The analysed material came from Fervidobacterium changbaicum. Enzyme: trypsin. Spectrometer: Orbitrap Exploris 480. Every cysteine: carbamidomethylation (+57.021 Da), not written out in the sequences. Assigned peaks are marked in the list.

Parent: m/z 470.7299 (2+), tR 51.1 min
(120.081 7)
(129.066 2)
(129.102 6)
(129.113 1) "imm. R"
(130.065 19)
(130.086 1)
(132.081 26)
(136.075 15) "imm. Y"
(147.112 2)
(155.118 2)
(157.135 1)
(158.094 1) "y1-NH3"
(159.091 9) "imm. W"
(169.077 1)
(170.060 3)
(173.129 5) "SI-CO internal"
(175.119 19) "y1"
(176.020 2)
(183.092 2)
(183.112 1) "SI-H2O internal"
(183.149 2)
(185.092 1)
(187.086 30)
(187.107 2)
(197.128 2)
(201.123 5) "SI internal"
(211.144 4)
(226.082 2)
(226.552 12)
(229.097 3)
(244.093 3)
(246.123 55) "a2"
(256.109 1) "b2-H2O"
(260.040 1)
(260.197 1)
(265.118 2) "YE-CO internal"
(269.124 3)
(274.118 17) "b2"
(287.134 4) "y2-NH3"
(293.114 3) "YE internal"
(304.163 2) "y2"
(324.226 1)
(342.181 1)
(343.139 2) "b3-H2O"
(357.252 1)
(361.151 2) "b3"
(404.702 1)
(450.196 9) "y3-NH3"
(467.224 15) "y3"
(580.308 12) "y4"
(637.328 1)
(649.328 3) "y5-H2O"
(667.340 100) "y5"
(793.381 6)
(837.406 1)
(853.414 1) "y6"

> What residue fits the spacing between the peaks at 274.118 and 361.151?
The difference is 87.033, which corresponds to serine (S), residue mass 87.032.

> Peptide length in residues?
A total of 7 residues.

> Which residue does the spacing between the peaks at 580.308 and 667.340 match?
gap=87.032; residue=serine (S); residue mass=87.032

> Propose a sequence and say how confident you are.
SWSIYER
Confidence in the match: 99%
Other possibilities: none in contention

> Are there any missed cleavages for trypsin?
Missed sites: 0.

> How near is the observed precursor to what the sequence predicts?
Calculated m/z: 470.7298; error: +0.2 ppm.

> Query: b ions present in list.
b2 and b3.